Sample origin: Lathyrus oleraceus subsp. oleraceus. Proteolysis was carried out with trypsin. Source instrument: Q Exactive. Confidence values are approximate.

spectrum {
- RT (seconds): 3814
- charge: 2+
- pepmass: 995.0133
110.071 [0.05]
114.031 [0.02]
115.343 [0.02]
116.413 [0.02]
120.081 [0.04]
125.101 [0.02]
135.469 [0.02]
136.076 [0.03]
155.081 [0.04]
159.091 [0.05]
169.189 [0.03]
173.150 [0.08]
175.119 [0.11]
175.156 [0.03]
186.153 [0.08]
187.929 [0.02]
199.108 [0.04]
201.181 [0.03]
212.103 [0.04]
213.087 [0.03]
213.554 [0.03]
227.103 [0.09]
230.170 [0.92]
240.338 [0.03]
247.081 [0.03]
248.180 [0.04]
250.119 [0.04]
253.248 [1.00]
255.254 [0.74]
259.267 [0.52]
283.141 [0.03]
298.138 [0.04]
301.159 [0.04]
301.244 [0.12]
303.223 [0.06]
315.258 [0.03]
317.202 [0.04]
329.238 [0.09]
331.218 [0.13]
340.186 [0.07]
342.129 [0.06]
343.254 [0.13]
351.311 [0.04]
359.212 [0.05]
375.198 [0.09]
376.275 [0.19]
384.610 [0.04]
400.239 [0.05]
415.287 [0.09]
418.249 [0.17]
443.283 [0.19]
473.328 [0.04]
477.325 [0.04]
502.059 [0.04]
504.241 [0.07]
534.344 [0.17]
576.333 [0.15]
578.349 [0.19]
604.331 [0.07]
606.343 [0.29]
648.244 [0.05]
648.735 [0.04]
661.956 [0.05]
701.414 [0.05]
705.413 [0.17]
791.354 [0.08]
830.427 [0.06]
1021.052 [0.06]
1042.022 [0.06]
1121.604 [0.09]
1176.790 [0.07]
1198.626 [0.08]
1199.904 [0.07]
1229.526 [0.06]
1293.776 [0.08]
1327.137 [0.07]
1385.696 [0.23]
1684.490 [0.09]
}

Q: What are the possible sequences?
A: (+229.16)-TSWPELVGVSAEEAER
Match confidence: high, 99%

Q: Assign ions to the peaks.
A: 159.091 imm W, 175.119 y1, 230.170 tag ion, 303.223 a1, 331.218 b1, 375.198 y3, 400.239 b2-H2O, 418.249 b2, 504.241 y4, 576.333 a3, 604.331 b3, 791.354 y7, 830.427 b5, 1385.696 y13

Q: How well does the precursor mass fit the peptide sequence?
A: Theoretical m/z = 995.0100, thus error = +3.4 ppm.

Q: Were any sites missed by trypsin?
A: Zero missed sites.

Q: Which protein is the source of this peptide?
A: Uncharacterized protein (KIW84_056032, A0A9D4X1Z9, Pisum sativum), residues 70 to 85.